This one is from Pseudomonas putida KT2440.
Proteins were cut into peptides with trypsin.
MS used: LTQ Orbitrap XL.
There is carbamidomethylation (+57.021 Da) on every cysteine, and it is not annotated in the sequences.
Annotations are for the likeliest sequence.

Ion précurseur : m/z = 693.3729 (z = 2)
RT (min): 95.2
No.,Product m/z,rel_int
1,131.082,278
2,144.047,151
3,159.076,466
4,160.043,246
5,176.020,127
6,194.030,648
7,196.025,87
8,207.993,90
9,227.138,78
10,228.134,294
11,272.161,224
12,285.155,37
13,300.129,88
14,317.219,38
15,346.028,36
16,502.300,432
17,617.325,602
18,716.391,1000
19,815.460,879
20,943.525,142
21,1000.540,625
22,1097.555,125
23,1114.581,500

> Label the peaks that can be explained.
y3 at 317.219; y6 at 502.300; y7 at 617.325; y8 at 716.391; y9 at 815.460; y10 at 943.525; y11 at 1000.540; y12 at 1114.581; b2 at 159.076; b3 at 272.161; y12-NH3 at 1097.555; a2 at 131.082; LN internal at 228.134; LNG internal at 285.155; NGQ internal at 300.129

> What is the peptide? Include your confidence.
SALNGQVVDGGAGLK - confident

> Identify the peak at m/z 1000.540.
m/z 1000.540 is assigned as y11, that is, the last 11 residues (GQVVDGGAGLK), charge 1+.

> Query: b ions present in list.
b2 and b3.

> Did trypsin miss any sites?
No missed sites.